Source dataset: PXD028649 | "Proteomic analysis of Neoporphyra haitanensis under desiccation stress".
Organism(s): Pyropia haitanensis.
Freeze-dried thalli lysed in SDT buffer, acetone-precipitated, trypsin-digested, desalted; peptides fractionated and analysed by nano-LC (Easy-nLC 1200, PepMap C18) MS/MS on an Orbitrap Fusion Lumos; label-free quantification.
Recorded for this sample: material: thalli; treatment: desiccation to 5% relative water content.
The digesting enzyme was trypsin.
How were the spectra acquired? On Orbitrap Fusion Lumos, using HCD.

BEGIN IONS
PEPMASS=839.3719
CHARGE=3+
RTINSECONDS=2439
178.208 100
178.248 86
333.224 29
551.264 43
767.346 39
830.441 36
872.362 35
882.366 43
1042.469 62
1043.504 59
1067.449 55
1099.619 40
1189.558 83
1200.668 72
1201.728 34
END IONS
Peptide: EGGVDRQ(+0.98)EVAFLM(+15.99)ANDTDDFNR, 70%
Fragment matches: 551.264 (y4) | 767.346 (y6) | 872.362 (b8) | 882.366 (y7) | 1042.469 (b10) | 1067.449 (y9) | 1189.558 (b11)